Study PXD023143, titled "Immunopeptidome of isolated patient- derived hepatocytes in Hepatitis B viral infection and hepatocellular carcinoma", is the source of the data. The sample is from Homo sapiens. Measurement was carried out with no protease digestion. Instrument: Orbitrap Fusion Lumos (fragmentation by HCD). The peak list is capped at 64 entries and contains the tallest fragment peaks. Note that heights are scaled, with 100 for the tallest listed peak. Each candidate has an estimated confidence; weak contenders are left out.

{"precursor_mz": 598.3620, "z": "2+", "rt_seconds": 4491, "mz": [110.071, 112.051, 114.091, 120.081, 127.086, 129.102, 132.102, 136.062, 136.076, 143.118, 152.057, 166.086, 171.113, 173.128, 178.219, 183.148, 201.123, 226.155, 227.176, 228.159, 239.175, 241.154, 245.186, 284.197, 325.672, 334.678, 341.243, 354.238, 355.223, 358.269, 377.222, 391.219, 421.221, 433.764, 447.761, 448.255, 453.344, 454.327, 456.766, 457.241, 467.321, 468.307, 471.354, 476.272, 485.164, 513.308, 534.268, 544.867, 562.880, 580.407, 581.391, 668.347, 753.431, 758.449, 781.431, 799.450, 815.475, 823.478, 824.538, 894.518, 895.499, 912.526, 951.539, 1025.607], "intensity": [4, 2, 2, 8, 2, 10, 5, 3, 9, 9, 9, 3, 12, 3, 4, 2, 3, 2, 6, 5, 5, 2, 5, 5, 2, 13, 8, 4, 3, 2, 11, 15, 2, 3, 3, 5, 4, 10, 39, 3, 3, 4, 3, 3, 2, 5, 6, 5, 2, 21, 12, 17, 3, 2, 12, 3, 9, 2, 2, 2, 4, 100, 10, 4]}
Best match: GLLPGARGTQLL
Estimated probability: 0.99
Not ruled out: n/a
PTMs: none | Formula: C53H94N16O15 | Protein: Peroxisomal bifunctional enzyme (EHHADH, Q08426) | Taxon: Homo sapiens | Residues the ladder does not order: G1-L2, A6-T9
Peak labels: y1 at 132.10 | y2 at 245.19 | y7 at 758.45 | y8 at 815.48 | y9 at 912.53 | y9++ at 456.77 | y10 at 1025.61 | y10++ at 513.31 | b2 at 171.11 | b3 at 284.20 | b9 at 823.48 | b10 at 951.54 | b10++ at 476.27 | y1-H2O at 114.09 | y2-H2O at 227.18 | y9-H2O at 894.52 | y9-NH3 at 895.50 | y9-H2O++ at 447.76 | y9-NH3++ at 448.26 | a2 at 143.12